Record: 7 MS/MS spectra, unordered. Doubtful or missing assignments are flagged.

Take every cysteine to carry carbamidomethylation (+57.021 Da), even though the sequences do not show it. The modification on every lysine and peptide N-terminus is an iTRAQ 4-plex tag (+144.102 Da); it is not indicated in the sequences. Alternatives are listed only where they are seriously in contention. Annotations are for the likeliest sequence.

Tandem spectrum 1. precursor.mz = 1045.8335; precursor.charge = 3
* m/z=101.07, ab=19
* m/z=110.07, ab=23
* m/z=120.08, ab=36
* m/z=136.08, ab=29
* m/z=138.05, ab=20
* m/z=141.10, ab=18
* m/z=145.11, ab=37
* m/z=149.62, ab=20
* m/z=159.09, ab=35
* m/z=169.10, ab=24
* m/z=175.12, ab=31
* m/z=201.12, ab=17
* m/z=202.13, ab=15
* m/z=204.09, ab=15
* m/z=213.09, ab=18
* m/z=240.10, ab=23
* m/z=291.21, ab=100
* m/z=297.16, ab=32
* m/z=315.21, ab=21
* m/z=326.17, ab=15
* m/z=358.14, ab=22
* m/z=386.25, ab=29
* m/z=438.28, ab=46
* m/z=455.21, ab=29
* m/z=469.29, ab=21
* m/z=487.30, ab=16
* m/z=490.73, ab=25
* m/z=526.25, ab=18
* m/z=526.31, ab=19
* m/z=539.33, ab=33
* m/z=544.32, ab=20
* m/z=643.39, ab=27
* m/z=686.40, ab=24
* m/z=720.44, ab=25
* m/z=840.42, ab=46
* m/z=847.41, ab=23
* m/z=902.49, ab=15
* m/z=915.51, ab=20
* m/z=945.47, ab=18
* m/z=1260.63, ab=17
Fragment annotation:
m/z 175.12: y1 +R
m/z 847.41: y8
m/z 544.32: b4
m/z 643.39: b5 +V
m/z 915.51: b8 +QGS
m/z 526.31: b4-H2O
m/z 101.07: immonium Q
m/z 145.11: intact tag
Possible identities: {"VNSVVQGSPMEVITETLNMDSGSQNQAR": 0.60, "something unlisted": 0.40}

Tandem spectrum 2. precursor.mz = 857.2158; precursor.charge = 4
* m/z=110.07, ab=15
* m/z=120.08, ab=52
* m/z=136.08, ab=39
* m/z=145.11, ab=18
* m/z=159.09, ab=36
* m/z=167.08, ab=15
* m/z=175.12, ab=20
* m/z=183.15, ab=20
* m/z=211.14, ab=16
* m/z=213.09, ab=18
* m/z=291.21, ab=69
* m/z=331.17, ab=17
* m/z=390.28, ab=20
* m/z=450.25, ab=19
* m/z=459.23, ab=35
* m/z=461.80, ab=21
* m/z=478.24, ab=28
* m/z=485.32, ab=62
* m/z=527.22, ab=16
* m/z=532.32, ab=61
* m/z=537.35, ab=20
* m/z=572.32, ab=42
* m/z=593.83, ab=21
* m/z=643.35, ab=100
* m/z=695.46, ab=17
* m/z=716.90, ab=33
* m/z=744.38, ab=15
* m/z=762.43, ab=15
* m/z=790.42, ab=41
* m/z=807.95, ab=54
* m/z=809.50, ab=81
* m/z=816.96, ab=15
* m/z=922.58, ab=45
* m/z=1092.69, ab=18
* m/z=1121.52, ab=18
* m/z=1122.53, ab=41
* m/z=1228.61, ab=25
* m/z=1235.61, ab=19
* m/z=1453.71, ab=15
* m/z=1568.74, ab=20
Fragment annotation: no ion series assigned
Possible identities: unidentified

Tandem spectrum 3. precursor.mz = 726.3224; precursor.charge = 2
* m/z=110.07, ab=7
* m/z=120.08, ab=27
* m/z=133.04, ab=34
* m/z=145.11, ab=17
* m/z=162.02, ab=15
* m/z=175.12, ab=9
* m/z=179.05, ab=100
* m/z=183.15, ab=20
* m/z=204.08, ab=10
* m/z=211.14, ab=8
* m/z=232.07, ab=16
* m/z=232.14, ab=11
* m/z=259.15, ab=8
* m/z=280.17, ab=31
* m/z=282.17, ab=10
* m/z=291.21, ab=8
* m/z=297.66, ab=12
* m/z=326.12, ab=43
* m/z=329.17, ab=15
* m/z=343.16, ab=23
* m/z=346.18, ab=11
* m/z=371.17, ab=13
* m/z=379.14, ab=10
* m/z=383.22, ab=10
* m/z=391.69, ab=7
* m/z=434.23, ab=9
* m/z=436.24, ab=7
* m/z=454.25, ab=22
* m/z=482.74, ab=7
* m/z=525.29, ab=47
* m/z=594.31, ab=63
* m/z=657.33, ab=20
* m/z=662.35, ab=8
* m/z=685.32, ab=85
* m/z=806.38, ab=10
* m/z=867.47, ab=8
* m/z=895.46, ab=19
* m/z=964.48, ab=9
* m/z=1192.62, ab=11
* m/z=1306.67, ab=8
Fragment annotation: no ion series assigned
Possible identities: no reliable match

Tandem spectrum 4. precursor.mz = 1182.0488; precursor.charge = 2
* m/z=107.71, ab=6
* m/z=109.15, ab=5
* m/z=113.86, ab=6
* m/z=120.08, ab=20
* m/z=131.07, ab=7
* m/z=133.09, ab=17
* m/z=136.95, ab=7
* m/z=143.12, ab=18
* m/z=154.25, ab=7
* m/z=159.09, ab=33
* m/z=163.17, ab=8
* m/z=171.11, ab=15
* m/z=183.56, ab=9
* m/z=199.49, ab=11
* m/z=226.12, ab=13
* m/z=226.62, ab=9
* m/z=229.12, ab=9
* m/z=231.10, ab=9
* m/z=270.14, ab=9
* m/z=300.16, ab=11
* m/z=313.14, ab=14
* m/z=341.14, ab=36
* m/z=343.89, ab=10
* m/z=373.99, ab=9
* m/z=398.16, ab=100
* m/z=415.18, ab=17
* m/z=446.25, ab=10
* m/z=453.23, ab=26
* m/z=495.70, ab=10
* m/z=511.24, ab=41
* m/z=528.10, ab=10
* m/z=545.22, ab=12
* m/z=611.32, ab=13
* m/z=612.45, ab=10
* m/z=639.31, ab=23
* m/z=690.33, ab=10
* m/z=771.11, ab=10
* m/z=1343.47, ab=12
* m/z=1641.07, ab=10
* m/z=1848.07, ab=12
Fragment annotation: no ion series assigned
Possible identities: none found

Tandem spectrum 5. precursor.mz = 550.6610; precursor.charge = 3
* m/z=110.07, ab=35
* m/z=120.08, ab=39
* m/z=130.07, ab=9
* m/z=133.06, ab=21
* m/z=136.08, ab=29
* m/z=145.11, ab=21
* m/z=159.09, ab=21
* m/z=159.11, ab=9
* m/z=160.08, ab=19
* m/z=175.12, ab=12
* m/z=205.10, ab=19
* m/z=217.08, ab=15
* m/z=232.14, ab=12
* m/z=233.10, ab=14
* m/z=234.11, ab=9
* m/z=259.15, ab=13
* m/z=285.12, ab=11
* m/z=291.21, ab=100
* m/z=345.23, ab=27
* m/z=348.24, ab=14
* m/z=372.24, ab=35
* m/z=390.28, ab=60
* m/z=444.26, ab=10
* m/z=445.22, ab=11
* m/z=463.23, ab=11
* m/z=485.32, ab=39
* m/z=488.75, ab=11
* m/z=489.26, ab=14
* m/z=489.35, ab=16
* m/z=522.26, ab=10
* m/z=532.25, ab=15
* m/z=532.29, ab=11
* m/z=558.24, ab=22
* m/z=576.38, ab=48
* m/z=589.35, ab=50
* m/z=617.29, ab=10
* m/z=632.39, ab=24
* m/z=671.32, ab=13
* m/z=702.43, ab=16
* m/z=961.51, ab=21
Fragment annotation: no ion series assigned
Possible identities: no peptide assigned

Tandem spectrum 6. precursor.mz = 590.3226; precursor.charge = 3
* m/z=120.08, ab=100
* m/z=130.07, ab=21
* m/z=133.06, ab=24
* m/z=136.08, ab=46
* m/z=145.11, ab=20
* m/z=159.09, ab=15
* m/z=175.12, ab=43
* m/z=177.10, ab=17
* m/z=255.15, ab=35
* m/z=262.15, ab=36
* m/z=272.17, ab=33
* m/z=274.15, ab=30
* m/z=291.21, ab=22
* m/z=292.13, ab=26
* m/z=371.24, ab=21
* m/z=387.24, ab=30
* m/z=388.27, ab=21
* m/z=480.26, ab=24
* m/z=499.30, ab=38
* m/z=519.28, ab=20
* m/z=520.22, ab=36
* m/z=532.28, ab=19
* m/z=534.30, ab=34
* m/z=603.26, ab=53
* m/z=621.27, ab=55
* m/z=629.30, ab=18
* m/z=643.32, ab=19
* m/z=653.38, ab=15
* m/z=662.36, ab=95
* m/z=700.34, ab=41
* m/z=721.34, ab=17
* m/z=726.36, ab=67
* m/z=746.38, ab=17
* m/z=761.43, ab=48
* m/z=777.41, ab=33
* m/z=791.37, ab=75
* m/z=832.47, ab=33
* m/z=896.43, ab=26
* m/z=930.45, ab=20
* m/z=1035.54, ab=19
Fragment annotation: no ion series assigned
Possible identities: not identified

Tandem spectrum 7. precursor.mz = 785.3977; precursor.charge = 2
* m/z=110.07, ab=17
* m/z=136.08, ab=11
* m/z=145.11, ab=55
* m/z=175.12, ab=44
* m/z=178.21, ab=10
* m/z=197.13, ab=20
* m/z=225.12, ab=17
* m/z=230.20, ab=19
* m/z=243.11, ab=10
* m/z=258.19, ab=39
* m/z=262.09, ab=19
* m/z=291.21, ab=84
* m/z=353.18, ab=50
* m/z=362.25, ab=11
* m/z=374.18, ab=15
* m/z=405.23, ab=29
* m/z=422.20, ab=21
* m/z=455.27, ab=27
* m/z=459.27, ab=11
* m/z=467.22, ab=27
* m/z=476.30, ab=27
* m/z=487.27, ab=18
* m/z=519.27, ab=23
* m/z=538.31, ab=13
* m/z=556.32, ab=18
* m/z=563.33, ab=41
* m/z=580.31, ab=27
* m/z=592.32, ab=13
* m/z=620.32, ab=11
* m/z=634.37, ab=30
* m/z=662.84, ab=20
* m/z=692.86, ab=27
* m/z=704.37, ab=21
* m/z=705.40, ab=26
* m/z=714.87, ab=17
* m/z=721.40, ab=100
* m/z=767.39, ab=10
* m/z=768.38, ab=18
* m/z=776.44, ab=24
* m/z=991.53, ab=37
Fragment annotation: no ion series assigned
Possible identities: no peptide assigned

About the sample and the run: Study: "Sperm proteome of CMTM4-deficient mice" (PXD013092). Species sampled: Mus musculus. Recorded for this sample: material: sperm; itraq mix: Cmtm4 knockout and wild type. The peptides result from digestion with trypsin. Mass spectrometer used: Q Exactive.